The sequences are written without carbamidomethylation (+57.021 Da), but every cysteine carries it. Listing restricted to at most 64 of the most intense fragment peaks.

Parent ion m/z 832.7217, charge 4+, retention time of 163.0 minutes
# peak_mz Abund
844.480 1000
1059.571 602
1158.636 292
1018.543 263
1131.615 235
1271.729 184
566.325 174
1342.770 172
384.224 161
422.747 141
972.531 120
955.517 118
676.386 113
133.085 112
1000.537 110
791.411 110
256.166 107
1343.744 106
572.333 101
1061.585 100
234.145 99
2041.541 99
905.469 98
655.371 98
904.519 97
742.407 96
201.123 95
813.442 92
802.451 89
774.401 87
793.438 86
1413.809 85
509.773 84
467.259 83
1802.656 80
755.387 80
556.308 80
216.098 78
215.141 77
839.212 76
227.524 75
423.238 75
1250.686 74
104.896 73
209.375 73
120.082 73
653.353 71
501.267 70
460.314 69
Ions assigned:
  844.480 y_8
  1059.571 y_10
  1158.636 y_11
  1018.543 b_10
  1131.615 b_11
  1271.729 y_12
  1342.770 y_13
  422.747 y_8 2+
  972.531 y_9
  955.517 y_9-NH3
  676.386 y_6
  1000.537 b_10-H2O
  791.411 b_8
  256.166 internal-LAA
  234.145 y_2
  201.123 b_2
  1413.809 y_14
  216.098 internal-SQ
  215.141 internal-TL
  460.314 y_4
First choice: LSSTSTTLLNLLSGLTAGLAAAIVSQPADTLLSK
P(correct): 0.90
Runners-up: -
Chemical formula: C146H255N37O50; Calculated monoisotopic mass: 3326.8549 Da; Bonds covered: 14 of 33; Measured neutral mass: 3326.858 Da; Order not shown by the fragments: L1-S2, S3-L8, L9-N10, L12-A20, P27-A28, D29-T30, S33-K34

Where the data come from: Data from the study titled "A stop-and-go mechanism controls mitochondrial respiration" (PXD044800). Biological source: Saccharomyces cerevisiae. Conditions of this sample: material: mitochondria. The proteins underwent trypsin digestion. For these measurements the instrument was Orbitrap Exploris 480.